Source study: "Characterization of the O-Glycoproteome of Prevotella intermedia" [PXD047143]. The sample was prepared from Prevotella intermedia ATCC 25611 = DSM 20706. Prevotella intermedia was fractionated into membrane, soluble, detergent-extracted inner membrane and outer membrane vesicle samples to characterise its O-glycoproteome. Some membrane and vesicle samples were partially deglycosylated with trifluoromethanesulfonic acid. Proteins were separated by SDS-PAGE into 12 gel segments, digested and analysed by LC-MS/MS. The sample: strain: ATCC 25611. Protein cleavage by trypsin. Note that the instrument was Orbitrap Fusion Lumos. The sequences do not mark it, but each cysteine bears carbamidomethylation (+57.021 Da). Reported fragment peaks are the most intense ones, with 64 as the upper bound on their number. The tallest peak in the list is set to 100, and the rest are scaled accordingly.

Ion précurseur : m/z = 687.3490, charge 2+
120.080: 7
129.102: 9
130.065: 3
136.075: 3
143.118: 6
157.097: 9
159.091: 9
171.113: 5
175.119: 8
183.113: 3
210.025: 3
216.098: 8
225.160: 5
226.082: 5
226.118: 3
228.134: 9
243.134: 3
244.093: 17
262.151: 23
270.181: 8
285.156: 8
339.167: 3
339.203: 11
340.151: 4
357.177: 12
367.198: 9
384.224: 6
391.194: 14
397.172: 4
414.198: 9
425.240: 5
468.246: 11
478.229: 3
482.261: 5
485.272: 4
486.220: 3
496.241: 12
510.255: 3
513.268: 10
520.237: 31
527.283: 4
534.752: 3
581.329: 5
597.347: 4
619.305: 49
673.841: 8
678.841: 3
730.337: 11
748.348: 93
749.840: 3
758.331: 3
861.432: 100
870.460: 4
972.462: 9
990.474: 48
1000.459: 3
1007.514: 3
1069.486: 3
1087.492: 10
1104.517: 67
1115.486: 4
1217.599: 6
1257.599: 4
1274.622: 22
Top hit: VGLNELEVEESR
ID confidence: high, 99%
Modified residues: none | Elemental formula: C57H96N16O23 | Calculated mass: 1372.6834 Da | Error: +0.0 ppm | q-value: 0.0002 | Precursor neutral mass: 1372.683 Da | Specificity: one end was not made by the enzyme | Order not shown by the fragments: none
Identified fragments:
a2 129.102
GL-CO internal 143.118
b2 157.097
GL internal 171.113
y1 175.119
NE-CO internal 216.098
NE-H2O internal 226.082
LN internal 228.134
EL internal 243.134
NE internal 244.093
y2 262.151
b3 270.181
GLN internal 285.156
LNE-H2O internal 339.167
LNE internal 357.177
b4-NH3 367.198
b4 384.224
y3 391.194
GLNE internal 414.198
a5 485.272
NELE internal 486.220
b5-NH3 496.241
b5 513.268
y4 520.237
y5 619.305
p-NH3²⁺ 678.841
y6-H2O 730.337
y6 748.348
y7 861.432
y8-H2O 972.462
y8 990.474
y9-NH3 1087.492
y9 1104.517
y10 1217.599
y11-NH3 1257.599
y11 1274.622